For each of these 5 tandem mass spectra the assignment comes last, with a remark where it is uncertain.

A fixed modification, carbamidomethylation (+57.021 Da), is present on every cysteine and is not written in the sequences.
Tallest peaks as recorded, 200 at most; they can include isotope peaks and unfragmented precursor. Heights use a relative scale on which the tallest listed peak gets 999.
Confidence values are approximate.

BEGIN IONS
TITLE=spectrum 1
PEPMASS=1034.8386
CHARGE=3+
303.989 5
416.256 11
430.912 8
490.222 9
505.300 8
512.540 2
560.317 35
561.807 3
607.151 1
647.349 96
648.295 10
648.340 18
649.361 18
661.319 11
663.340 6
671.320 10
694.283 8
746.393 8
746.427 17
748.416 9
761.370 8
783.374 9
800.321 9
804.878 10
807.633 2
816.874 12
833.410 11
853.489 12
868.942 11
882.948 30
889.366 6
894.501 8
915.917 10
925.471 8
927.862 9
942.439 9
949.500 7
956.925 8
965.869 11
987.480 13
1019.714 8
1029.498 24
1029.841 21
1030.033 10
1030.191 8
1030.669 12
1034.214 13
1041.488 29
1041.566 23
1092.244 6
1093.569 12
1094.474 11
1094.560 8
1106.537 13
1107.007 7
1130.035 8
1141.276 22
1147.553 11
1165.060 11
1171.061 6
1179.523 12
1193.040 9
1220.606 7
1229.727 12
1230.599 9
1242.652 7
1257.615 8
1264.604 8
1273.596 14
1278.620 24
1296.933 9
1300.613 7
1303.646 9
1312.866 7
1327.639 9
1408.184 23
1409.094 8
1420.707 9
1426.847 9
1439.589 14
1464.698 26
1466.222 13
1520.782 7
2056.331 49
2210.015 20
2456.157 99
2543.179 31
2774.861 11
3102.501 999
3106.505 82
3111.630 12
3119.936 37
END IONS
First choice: YTALVDQEEK[+114.0429]EDVKSCAEFVSGSQLR (confidence 15%); else YTALVDQEEKEDVK[+114.0429]SCAEFVSGSQLR (confidence 10%)
The fragments leave the site open.
Peak identities, assuming the first:
| m/z | ion |
|---|---|
| 3102.501 | prec |
| 2456.157 | b(20) |
| 647.349 | y(6) |
| 560.317 | y(5) |
| 2543.179 | b(21) |
| 1464.698 | b(25) 2+ |
| 2210.015 | b(18) |
| 746.427 | y(7) |
| 1273.596 | b(10)-H2O |
| 1093.569 | y(10) |
| 1147.553 | y(19)-H2O 2+ |
| 833.410 | y(15)-NH3 2+ |
| 416.256 | y(3) |
| 1327.639 | y(22) 2+ |
| 1220.606 | y(20) 2+ |
| 1300.613 | b(22) 2+ |
| 663.340 | b(6) |

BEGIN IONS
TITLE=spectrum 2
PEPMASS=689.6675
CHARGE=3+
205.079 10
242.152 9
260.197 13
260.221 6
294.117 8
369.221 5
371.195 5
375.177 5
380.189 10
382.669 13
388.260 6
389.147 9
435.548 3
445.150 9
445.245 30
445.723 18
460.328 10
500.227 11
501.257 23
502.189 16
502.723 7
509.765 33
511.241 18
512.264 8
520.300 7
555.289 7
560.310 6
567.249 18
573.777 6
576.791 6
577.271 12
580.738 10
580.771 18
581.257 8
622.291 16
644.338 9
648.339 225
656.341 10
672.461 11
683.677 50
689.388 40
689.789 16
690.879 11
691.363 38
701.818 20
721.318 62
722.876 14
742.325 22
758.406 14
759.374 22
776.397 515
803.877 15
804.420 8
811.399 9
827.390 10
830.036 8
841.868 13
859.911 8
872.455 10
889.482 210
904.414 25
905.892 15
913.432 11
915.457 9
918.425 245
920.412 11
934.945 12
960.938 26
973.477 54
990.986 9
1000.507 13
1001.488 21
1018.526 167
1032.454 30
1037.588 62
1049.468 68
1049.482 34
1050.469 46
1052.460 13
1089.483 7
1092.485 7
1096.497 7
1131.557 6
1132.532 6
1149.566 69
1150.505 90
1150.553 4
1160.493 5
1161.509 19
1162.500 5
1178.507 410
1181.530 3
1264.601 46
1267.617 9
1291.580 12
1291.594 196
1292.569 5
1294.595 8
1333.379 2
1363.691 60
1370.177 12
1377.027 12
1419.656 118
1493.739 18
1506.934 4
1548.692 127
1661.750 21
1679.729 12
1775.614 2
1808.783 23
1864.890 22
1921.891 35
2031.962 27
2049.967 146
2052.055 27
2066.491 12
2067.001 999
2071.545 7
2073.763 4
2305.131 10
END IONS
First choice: AMKDEEK[+86.0368]MELQEMQLK (confidence 90%)
Modifications: hydroxyisobutyrylation on K7 | Taxon: Mus musculus | Residues the ladder does not order: A1-M2, K3-D4
Peak identities:
| m/z | ion |
|---|---|
| 776.397 | y(6) |
| 1178.507 | b(9) |
| 918.425 | b(7) |
| 648.339 | y(5) |
| 889.482 | y(7) |
| 1291.594 | b(10) |
| 1018.526 | y(8) |
| 1548.692 | b(12) |
| 1419.656 | b(11) |
| 1150.505 | a(9) |
| 1149.566 | y(9) |
| 1049.468 | b(8) |
| 1363.691 | y(10) |
| 1050.469 | b(8) M+1 |
| 509.765 | y(8) 2+ |
| 445.245 | y(7) 2+ |
| 960.938 | b(15) 2+ |
| 501.257 | y(8)-NH3 2+ |
| 1864.890 | y(14) |
| 759.374 | y(6)-NH3 |
| 1001.488 | y(8)-NH3 |
| 701.818 | b(11)-NH3 2+ |
| 260.197 | y(2) |
| 1000.507 | y(8)-H2O |
| 1679.729 | b(13) |
| 380.189 | y(6)-NH3 2+ |
| 872.455 | y(7)-NH3 |
| 242.152 | LQ internal |
| 389.147 | QEM internal |
| 811.399 | y(12) 2+ |
| 859.911 | y(13)-H2O 2+ |
| 1131.557 | y(9)-H2O |
| 388.260 | y(3) |
| 1132.532 | y(9)-NH3 |
| 371.195 | ELQ internal |
| 1160.493 | b(9)-H2O |

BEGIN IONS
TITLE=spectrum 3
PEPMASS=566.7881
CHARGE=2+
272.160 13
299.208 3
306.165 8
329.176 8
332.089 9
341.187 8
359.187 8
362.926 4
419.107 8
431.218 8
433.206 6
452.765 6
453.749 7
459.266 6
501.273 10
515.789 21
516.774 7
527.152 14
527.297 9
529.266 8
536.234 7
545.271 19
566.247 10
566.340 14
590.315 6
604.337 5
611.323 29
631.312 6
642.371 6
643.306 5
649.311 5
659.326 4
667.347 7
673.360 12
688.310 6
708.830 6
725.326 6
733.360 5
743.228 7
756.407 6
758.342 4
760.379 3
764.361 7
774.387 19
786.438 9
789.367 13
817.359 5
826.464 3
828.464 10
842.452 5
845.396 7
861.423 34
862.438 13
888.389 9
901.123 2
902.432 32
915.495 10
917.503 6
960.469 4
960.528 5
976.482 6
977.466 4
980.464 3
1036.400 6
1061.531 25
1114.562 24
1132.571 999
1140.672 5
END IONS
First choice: AK[+72.0211]SYHEIGR (confidence 40%)
Peak identities:
| m/z | ion |
|---|---|
| 1132.571 | prec |
| 861.423 | y(7) |
| 611.323 | y(5) |
| 1061.531 | y(8) |
| 774.387 | y(6) |
| 272.160 | b(2) |
| 431.218 | y(7) 2+ |
| 306.165 | y(5) 2+ |
| 359.187 | b(3) |
| 341.187 | b(3)-H2O |

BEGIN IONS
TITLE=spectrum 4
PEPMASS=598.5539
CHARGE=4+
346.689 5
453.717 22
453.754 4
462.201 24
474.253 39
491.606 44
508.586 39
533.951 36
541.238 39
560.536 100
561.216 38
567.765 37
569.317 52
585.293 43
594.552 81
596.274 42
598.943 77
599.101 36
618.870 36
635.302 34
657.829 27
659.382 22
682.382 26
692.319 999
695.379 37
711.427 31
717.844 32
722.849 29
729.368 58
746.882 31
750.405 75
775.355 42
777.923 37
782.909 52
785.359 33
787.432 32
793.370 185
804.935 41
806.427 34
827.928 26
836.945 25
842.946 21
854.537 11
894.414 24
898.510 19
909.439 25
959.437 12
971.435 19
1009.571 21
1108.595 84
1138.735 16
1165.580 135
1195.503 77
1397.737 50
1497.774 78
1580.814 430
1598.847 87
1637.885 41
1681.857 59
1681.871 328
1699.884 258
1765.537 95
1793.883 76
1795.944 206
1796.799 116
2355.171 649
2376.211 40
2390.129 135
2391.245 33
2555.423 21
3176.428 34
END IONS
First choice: K[+86.0368]PVGKYHIQVCTTTPCM[+15.9949]LR (confidence 25%); else KPVGK[+86.0368]YHIQVCTTTPCM[+15.9949]LR (confidence 15%)
The fragments leave the site open.
Peak identities, assuming the first:
| m/z | ion |
|---|---|
| 692.319 | y(5) |
| 1580.814 | b(13)-H2O |
| 1681.871 | b(14)-H2O |
| 1699.884 | b(14) |
| 793.370 | y(6) |
| 1598.847 | b(13) |
| 1497.774 | b(12) |
| 729.368 | y(6)-CH4SO |
| 569.317 | b(9) 2+ |
| 775.355 | y(6)-H2O |
| 618.870 | b(10) 2+ |
| 462.201 | VCTT internal |
| 894.414 | y(7) |
| 1009.571 | b(8) |

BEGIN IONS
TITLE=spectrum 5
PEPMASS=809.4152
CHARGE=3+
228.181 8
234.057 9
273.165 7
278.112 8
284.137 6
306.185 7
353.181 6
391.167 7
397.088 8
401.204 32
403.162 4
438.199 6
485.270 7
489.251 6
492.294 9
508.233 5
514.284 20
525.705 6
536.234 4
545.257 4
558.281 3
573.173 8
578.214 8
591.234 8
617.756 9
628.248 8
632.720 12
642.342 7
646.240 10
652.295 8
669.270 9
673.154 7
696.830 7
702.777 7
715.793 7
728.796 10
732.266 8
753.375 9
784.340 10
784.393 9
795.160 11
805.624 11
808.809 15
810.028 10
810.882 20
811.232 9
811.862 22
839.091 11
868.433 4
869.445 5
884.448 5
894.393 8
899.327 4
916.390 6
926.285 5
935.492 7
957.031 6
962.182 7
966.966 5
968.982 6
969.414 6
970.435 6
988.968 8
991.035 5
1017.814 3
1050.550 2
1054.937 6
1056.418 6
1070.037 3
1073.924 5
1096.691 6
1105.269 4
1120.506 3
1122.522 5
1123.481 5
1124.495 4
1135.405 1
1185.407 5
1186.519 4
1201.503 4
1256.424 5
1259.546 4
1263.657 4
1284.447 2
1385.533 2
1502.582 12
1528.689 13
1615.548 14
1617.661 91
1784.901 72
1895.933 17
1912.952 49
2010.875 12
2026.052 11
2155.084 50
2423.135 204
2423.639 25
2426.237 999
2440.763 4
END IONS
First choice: GK[+86.0368]ELQPGSHVQSDKEIDAFVR (confidence 40%)
Peak identities:
| m/z | ion |
|---|---|
| 2426.237 | prec |
| 1784.901 | y(16) |
| 2155.084 | y(19) |
| 1912.952 | y(17) |
| 401.204 | b(3) |
| 514.284 | b(4) |
| 1895.933 | y(17)-NH3 |
| 2026.052 | y(18) |
| 492.294 | y(4) |
| 642.342 | b(5) |
| 884.448 | y(16)-NH3 2+ |

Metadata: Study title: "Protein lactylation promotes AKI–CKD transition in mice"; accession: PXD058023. The sample was sourced from Mus musculus. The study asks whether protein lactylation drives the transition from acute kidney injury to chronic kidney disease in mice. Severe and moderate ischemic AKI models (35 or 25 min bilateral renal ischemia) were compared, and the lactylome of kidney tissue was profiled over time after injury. Kidney tissue ground in liquid nitrogen and lysed in 8 M urea with deacetylase inhibitors (NAM, TSA). Proteins reduced with DTT, alkylated with iodoacetamide and digested with trypsin. Lactyl-lysine peptides enriched, analysed by LC-MS/MS on a timsTOF Pro. Peptides were produced with trypsin as the protease. Instrument = timsTOF Pro. Fragment m/z values are singly charged equivalents where a charge could be assigned, and as recorded otherwise.